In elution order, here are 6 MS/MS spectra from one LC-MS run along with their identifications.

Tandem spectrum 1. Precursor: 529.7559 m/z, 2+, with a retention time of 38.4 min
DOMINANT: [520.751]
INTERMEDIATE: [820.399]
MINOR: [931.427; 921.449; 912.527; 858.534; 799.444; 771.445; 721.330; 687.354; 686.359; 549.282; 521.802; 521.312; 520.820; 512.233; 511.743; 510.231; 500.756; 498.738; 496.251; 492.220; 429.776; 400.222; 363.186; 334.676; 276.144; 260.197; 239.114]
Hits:
- HTVGDGLTCR (good)
Modified residues: none | Formula: C42H71N15O15S | Monoisotopic mass: 1057.4975 Da | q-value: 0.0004 | Observed mass: 1057.497 Da
Explained peaks: b2 = 239.114, b5-H2O = 492.220, b5 = 510.231, prec-H2O++ = 520.751, y5 = 549.282, y7 = 721.330, y8 = 820.399, y9 = 921.449

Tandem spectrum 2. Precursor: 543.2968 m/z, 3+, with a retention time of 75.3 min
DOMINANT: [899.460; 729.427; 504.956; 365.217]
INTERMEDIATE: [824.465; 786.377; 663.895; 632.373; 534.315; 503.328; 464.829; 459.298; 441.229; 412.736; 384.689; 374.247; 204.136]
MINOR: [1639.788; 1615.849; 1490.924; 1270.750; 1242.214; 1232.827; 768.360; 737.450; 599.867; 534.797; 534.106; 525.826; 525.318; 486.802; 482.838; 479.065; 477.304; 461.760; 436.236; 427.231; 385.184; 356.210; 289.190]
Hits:
- DGEQRISLPESLKR (good)
Modified residues: none | Formula: C68H118N22O24 | Monoisotopic mass: 1626.8689 Da | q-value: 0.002 | Observed mass: 1626.869 Da
Explained peaks: y6-H2O++ = 356.210, y6++ = 365.217, b7-H2O++ = 384.689, b8-H2O++ = 441.229, y4 = 503.328, y13+++ = 504.956, y10++ = 599.867, y5 = 632.373, y11++ = 663.895, y6 = 729.427, b7-H2O = 768.360, b7 = 786.377, b8 = 899.460

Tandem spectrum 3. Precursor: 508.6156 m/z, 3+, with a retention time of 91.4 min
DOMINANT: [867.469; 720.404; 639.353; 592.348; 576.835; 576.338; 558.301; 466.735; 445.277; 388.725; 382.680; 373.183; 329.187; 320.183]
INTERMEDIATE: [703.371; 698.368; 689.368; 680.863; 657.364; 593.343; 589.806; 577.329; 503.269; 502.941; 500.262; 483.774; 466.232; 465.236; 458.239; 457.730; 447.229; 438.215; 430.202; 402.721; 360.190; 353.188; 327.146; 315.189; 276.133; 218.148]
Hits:
- RTDGKVFQFLNAK (firm)
Modified residues: none | Formula: C69H110N20O19 | Monoisotopic mass: 1522.8256 Da | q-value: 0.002 | Observed mass: 1522.825 Da
Explained peaks: y2 = 218.148, FQ internal = 276.133, b6-H2O++ = 320.183, b6++ = 329.187, b3 = 373.183, b7++ = 402.721, b4 = 430.202, y4 = 445.277, b8-NH3++ = 458.239, y8++ = 483.774, prec-NH3+++ = 502.941, b5 = 558.301, y10++ = 576.338, y10++ M+1 = 576.835, y5 = 592.348, b6-H2O = 639.353, b6 = 657.364, b12-NH3++ = 680.863, b12++ = 689.368, y6-NH3 = 703.371, y6 = 720.404, y7 = 867.469

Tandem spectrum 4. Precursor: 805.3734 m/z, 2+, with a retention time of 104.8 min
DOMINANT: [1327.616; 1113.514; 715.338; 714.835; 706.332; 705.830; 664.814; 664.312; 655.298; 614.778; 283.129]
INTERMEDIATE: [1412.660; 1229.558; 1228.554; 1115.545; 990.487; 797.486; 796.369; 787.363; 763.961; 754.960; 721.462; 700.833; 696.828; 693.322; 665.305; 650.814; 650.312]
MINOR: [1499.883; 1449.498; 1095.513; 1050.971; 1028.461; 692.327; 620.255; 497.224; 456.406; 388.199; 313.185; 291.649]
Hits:
- TPYEEGLHSVDVTY (good)
Modified residues: none | Formula: C72H104N16O26 | Monoisotopic mass: 1608.7308 Da | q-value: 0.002 | Observed mass: 1608.732 Da
Explained peaks: y2 = 283.129, y4 = 497.224, b11++ = 614.778, b5 = 620.255, b12++ = 664.312, b12++ M+1 = 664.814, b13-H2O++ = 705.830, b13-H2O++ M+1 = 706.332, b13++ = 714.835, b13++ M+1 = 715.338, prec-H2O++ = 796.369, y9 = 990.487, b10-H2O = 1095.513, b10 = 1113.514, b11 = 1228.554, b11 M+1 = 1229.558, b12 = 1327.616

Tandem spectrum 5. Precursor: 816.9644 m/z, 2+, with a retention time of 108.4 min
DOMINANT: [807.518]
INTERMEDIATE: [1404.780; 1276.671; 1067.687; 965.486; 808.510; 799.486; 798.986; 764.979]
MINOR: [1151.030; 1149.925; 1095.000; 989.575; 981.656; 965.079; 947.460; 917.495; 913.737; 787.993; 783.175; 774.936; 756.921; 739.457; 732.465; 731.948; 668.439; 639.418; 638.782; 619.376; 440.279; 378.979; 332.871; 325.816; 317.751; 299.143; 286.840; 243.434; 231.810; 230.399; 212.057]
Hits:
- DTSYVSLKAPLTKPL (good)
Modified residues: none | Formula: C75H125N17O23 | Monoisotopic mass: 1631.9134 Da | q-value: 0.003 | Observed mass: 1631.914 Da
Explained peaks: y4-H2O = 440.279, y6 = 668.439, y7 = 739.457, b9 = 965.486, y10 = 1067.687, b12 = 1276.671, b13 = 1404.780

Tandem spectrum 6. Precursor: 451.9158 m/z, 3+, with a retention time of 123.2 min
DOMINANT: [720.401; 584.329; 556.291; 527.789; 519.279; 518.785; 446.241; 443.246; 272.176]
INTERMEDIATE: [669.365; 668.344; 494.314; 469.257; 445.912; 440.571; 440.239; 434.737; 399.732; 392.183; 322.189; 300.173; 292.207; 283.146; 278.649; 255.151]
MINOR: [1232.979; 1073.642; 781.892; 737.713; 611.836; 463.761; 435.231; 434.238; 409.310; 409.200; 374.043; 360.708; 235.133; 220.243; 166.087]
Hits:
- WLQEKLSFFR (firm)
Modified residues: none | Formula: C66H96N16O15 | Monoisotopic mass: 1352.7241 Da | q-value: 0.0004 | Observed mass: 1352.726 Da
Explained peaks: y3++ = 235.133, a2 = 272.176, y4++ = 278.649, b2 = 300.173, y2 = 322.189, b6++ = 399.732, b7-H2O++ = 434.238, b7-NH3++ = 434.737, b7++ = 443.246, prec-H2O+++ = 445.912, prec-NH3+++ = 446.241, y7++ = 463.761, y3 = 469.257, y8-H2O++ = 518.785, y8-NH3++ = 519.279, y8++ = 527.789, y4 = 556.291, y9++ = 584.329, b5-NH3 = 668.344, y5 = 669.365

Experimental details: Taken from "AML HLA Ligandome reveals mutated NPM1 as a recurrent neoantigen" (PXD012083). The sample derives from Homo sapiens. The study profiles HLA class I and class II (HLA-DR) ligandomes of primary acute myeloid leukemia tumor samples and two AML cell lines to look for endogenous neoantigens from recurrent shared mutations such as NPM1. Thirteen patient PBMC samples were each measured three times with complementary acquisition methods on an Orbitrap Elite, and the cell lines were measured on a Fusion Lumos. Experimental condition: material: peripheral blood mononuclear cells; clinical group: acute myeloid leukemia; extract: HLA-bound peptides (immunoprecipitation). Digestion enzyme: none used. The spectra were recorded with CID fragmentation.